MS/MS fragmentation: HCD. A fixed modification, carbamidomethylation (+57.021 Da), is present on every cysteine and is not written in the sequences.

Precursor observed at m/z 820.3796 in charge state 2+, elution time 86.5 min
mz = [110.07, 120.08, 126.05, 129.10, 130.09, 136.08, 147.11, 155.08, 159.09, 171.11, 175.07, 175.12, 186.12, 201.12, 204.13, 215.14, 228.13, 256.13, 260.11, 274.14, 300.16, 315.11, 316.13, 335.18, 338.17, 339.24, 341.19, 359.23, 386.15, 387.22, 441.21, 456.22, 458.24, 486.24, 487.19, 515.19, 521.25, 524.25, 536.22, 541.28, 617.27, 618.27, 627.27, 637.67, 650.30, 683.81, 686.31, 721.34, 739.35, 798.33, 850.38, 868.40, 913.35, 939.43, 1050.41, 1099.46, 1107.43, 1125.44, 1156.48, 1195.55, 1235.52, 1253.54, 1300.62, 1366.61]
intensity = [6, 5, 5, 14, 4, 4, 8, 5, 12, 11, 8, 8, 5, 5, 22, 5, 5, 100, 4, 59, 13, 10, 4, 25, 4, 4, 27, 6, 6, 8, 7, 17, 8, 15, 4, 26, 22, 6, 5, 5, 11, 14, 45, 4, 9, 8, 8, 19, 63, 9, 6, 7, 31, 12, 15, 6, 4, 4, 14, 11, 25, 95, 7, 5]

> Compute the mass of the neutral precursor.
Using (m/z − 1.00728) × 2, the mass is 1638.745 Da.

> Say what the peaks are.
147.11 y1 +K; 204.13 y2 +G; 341.19 y3 +H; 456.22 y4 +N[+0.9840]; 739.35 y6 +PW; 868.40 y7 +E; 939.43 y8 +A; 1099.46 y9 +C; 1156.48 y10 +G; 1253.54 y11 +P; 627.27 y11++; 1366.61 y12 +L; 683.81 y12++; 175.07 b2 +SS; 274.14 b3 +V; 387.22 b4 +L; 129.10 y1-H2O; 130.09 y1-NH3; 186.12 y2-H2O; 850.38 y7-H2O; 1235.52 y11-H2O; 618.27 y11-H2O++; 256.13 b3-H2O; 359.23 a4; 155.08 internal PG; 315.11 internal PGC; 386.15 internal PGCA; 515.19 internal PGCAE; 536.22 internal PWN[+0.9840]H; 110.07 imm(H); 159.09 imm(W)

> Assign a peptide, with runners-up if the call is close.
- SSVLPGCAEPWN[+0.9840]HGK: 99%

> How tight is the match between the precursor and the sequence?
That is an error of -0.8 ppm, since the calculated m/z is 820.3803.

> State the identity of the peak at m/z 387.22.
m/z 387.22 is due to b4, that is, the first 4 residues (SSVL), charge 1+.

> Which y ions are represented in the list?
y1, y2, y3, y4, y6, y7, y8, y9, y10, y11 and y12.